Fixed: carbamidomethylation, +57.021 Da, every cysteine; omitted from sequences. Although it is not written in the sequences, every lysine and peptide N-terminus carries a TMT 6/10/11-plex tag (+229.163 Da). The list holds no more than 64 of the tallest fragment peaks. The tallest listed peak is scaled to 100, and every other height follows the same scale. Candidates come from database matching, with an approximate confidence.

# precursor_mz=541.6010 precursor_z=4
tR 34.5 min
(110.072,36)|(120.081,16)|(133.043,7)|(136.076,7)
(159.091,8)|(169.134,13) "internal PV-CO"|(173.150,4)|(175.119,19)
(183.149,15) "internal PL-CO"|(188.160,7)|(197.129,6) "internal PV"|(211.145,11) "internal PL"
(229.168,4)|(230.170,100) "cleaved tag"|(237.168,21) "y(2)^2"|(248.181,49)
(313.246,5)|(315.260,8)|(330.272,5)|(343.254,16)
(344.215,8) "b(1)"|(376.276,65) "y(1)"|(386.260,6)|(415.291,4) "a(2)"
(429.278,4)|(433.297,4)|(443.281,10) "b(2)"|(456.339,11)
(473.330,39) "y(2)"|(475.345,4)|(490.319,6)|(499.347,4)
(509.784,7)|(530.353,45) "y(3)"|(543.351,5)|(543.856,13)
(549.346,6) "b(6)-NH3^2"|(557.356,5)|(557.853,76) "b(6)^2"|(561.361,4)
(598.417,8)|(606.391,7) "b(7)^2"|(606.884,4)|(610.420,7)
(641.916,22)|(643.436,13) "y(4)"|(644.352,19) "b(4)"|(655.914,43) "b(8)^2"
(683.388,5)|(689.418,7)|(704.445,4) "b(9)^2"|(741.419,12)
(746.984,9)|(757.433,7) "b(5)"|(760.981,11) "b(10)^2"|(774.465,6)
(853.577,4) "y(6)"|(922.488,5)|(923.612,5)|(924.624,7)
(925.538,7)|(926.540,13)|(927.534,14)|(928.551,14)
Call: NVSNLKPVPLIGPK (99%)
Modified residues: only the fixed ones
Calculated mass: 2162.3759 Da
Error: -0.5 ppm
Share of listed intensity explained: 56%
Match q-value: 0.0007
Protein match: Saccharopine dehydrogenase-like oxidoreductase (SCCPDH, Q8NBX0)
Location: 215-228
Organism: Homo sapiens
Neutral mass: 2162.375 Da

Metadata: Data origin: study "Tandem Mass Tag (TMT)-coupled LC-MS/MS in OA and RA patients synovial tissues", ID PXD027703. The biological source of the sample is Homo sapiens. Sample conditions: run type: fraction series; material: synovial tissue; mixed groups: rheumatoid arthritis pools and osteoarthritis pools; extract: high pH reversed-phase peptide fraction. Digest: trypsin. Fragment spectra were generated by HCD and measured on Q Exactive.